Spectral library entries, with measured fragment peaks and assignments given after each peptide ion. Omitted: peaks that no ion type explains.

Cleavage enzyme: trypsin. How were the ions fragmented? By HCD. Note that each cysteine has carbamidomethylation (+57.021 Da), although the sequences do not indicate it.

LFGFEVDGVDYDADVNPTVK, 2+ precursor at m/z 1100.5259
177.102=120[int. FG-CO]  205.097=193[int. FG]  233.164=289[a2]
261.159=243[b2]  277.118=124[int. FE]  318.181=345[b3]
334.139=296[int. GFE]  352.165=113[int. FGF]  400.183=101[int. ADVN]
426.271=118[y4-H2O]  433.208=158[int. GFEV]  444.281=776[y4]
481.208=197[int. FGFE]  558.324=496[y5]  566.296=125[a5]
576.281=87[b5-H2O]  594.292=158[b5]  657.392=313[y6]
772.419=141[y7]  808.386=100[b7]  843.456=340[y8]
958.483=285[y9]  1121.546=405[y10]  1236.573=1000[y11]
1335.640=162[y12]  1392.662=655[y13]  1507.688=853[y14]
1606.755=414[y15]  1735.798=194[y16]
Assignment confidence: very high, 99%

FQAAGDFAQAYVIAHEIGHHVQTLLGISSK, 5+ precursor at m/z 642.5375
200.102=258[int. QA]  207.112=131[int. AY-CO]  234.144=125[y2]
235.107=174[int. AY]  259.107=117[b2-NH3]  276.134=401[b2]
300.155=133[int. EIG]  321.176=275[y3]  334.175=166[int. AYV]
347.171=289[b3]  363.166=143[int. QAY]  418.208=172[b4]
491.282=298[y5]  572.245=164[b6-H2O]  573.229=198[b6-NH3]
585.988=199[y16^3]  590.256=950[b6]  591.844=306[y11^2]
604.366=130[y6]  609.666=198[y17^3]  647.361=449[y18^3]
680.384=532[y19^3]  688.885=119[y13^2]  719.314=156[b7-H2O]
734.738=728[y20^3]  737.324=946[b7]  745.427=167[y14^2]
758.417=1000[y21^3]  801.103=441[y22^3]  808.362=218[b8]
809.948=260[y15^2]  818.497=180[y8]  824.782=191[y23^3]
878.478=499[y16^2]  913.996=738[y17^2]  931.154=114[y26^3]
946.556=420[y9]  970.538=569[y18^2]  1020.071=186[y19^2]
1045.624=237[y10]  1101.605=231[y20^2]
Assignment confidence: very high, 99%

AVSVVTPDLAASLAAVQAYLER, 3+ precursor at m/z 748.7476
157.133=150[int. LA-CO]  159.113=134[int. VS-CO]  171.113=448[b2]
175.119=316[y1]  185.128=143[int. LA]  187.107=178[int. VS]
201.123=237[int. VT]  213.087=167[int. PD]  228.134=155[int. VQ]
240.134=386[b3-H2O]  258.145=223[b3]  286.176=152[int. VSV]
326.171=136[int. PDL]  339.202=442[b4-H2O]  357.213=304[b4]
417.245=163[y3]  456.282=194[b5]  468.244=189[int. PDLAA]
557.328=132[b6]  580.309=358[y4]  651.345=676[y5]
779.404=834[y6]  878.471=901[y7]  949.508=925[y8]
1020.546=1000[y9]  1093.585=152[b12-H2O]  1133.628=206[y10]
1220.659=444[y11]  1291.698=331[y12]  1362.732=133[y13]
1363.737=142[y13 13C]
Assignment confidence: very high, 99%

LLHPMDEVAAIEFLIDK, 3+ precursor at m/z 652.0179
157.133=141[int. AI-CO]  185.128=55[int. AI]  215.139=74[int. IE-CO]
227.175=36[b2]  229.118=29[int. EV]  233.165=37[int. FL-CO]
243.134=95[int. IE]  249.123=32[int. EF-CO]  261.160=64[int. FL]
262.140=237[y2]  277.118=79[int. EF]  314.171=48[int. AIE]
342.202=40[int. LID]  364.234=244[b3]  372.191=70[int. IEF-H2O]
375.224=208[y3]  390.202=183[int. IEF]  418.703=77[b7^2]
439.254=39[y7^2]  461.239=74[int. AIEF]  468.236=106[b8^2]
473.170=82[int. PMDE]  488.307=198[y4]  503.286=77[int. IEFL]
503.754=53[b9^2]  504.255=54[b9^2 13C]  539.275=43[b10^2]
572.237=35[int. PMDEV]  592.326=35[b5]  635.375=473[y5]
707.353=104[b6]  746.406=63[y6-H2O]  764.418=746[y6]
808.401=74[a7]  836.396=1000[b7]  877.501=475[y7]
907.470=57[a8]  917.449=41[b8-H2O]  935.464=552[b8]
948.538=443[y8]  1006.500=409[b9]  1019.574=370[y9]
1077.537=475[b10]  1319.668=33[b12]
Assignment confidence: very high, 99%